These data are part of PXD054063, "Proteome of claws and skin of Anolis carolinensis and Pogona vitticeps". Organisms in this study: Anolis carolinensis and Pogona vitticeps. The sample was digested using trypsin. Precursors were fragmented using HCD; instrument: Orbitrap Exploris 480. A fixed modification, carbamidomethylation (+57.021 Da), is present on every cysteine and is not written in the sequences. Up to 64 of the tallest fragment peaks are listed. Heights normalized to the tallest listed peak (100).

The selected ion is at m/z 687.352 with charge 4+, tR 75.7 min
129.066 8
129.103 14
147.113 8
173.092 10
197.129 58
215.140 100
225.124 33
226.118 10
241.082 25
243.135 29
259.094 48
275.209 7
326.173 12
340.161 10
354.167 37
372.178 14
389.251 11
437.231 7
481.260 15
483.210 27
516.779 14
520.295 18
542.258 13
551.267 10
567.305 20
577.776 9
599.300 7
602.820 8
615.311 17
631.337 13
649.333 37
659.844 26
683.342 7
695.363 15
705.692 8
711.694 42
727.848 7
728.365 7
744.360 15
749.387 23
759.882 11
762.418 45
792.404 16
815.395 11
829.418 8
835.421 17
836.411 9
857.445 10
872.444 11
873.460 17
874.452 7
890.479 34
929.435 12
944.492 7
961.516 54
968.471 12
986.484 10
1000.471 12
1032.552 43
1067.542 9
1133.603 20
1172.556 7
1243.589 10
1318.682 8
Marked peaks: 147.113 y1 +K; 275.209 y2 +K; 389.251 y3 +N; 520.295 y4 +M; 649.333 y5 +E; 762.418 y6 +I; 890.479 y7 +Q; 961.516 y8 +A; 481.260 y8²⁺; 1032.552 y9 +A; 516.779 y9²⁺; 1133.603 y10 +T; 567.305 y10²⁺; 602.820 y11²⁺ +A; 631.337 y12²⁺ +G; 1318.682 y13 +G; 659.844 y13²⁺; 695.363 y14²⁺ +A; 759.882 y15²⁺ +E; 711.694 y20³⁺; 749.387 y21³⁺ +I; 792.404 y22³⁺ +E; 835.421 y23³⁺ +E; 243.135 b2 +EL; 372.178 b3 +E; 986.484 b8; 129.103 y1-H2O; 873.460 y7-NH3; 437.231 y7-NH3²⁺; 944.492 y8-NH3; 815.395 y16-H2O²⁺; 872.444 y17-NH3²⁺; 225.124 b2-H2O; 354.167 b3-H2O; 483.210 b4-H2O; 968.471 b8-H2O; 215.140 a2; 129.066 int(AG); 173.092 int(AT); 241.082 int(EE-H2O); 259.094 int(EE)
Candidates:
1. ELEEISERLEEAGGATAAQIEMNKK (low, 45%)
2. ELEELSERLEEAGGATAAQLEMNKK (low, 45%)
I/L variants: identical fragment masses.
Neutral mass: 2745.379 Da